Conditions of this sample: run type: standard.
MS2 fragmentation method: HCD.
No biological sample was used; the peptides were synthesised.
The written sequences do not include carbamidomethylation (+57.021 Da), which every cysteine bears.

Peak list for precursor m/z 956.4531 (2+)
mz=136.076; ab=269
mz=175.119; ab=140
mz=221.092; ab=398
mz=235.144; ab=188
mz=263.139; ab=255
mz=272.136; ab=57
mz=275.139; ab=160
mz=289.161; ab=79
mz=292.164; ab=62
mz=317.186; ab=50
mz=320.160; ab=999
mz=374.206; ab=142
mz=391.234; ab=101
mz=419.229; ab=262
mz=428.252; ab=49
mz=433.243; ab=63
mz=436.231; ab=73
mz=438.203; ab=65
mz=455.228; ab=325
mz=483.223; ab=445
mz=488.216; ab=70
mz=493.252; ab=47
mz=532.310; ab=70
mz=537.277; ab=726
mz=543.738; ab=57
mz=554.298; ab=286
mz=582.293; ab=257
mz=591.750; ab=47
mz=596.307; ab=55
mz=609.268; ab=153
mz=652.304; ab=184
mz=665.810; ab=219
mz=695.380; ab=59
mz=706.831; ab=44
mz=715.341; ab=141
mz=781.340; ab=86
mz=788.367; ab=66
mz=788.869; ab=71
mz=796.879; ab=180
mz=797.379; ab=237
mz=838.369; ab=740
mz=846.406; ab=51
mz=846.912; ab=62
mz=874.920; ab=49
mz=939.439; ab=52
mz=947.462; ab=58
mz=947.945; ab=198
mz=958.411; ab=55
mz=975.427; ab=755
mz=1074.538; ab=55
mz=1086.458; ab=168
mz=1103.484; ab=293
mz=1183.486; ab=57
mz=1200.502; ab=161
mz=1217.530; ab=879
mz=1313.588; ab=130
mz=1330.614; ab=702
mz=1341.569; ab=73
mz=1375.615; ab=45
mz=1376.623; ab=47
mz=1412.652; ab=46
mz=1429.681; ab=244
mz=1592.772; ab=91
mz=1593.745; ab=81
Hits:
#1 YGVYVINQHGEDTFNR (prob. 0.99)
Theoretical neutral mass: 1910.8911 Da
Precursor mass error: +0.3 ppm
Intensity explained: 90%
Neutral mass: 1910.892 Da
Stretches of unproven order: none
Peaks accounted for: 136.076 -> immonium Y, 175.119 -> y1, 221.092 -> b2, 235.144 -> VY-CO internal, 263.139 -> VY internal, 272.136 -> y2-NH3, 289.161 -> y2, 292.164 -> a3, 320.160 -> b3, 419.229 -> GVYV internal, 436.231 -> y3, 455.228 -> a4, 483.223 -> b4, 488.216 -> y8++, 493.252 -> INQH internal, 537.277 -> y4, 543.738 -> y9-NH3++, 554.298 -> a5, 582.293 -> b5, 609.268 -> y10++, 652.304 -> y5, 665.810 -> y11++, 695.380 -> b6, 706.831 -> y12-NH3++, 715.341 -> y12++, 781.340 -> y6, 788.367 -> y13-NH3++, 788.869 -> y13-NH3++ isotope, 796.879 -> y13++, 797.379 -> y13++ isotope, 838.369 -> y7, 846.406 -> y14++, 846.912 -> y14++ isotope, 874.920 -> y15++, 947.945 -> prec-NH3++, 975.427 -> y8, 1074.538 -> b9, 1086.458 -> y9-NH3, 1103.484 -> y9, 1200.502 -> y10-NH3, 1217.530 -> y10, 1313.588 -> y11-NH3, 1330.614 -> y11, 1375.615 -> b12, 1376.623 -> b12 isotope, 1412.652 -> y12-NH3, 1429.681 -> y12